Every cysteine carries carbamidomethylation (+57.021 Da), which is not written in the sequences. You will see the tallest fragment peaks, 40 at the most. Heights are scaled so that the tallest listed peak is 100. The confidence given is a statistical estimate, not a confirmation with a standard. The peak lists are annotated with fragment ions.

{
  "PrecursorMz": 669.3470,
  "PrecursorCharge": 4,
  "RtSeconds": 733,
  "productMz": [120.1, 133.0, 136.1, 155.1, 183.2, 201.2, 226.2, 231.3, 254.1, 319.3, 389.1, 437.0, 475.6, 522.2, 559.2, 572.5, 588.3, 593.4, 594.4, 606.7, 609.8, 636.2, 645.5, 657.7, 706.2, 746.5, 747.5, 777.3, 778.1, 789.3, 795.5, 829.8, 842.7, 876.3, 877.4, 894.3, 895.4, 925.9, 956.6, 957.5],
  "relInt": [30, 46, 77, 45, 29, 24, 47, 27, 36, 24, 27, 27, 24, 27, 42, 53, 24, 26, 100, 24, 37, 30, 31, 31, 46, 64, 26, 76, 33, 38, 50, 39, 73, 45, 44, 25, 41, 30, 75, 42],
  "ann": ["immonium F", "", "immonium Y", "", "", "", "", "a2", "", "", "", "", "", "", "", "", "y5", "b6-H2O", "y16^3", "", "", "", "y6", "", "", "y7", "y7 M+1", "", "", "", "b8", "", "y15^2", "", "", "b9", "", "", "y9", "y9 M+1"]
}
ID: EEGSAHLAVPGVYFTCPLTGATLRK, probability 90%
Modifications: only the fixed ones | Mass error: +0.2 ppm | Intensity explained: 41% | Backbone bonds with an ion: 7 of 24 | Neutral mass: 2673.359 Da

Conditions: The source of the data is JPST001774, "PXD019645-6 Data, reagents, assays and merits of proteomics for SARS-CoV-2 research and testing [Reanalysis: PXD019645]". The protease here was trypsin. Mass spectrometer used: Orbitrap Fusion Lumos. Fragment tolerance: 0.5 m/z.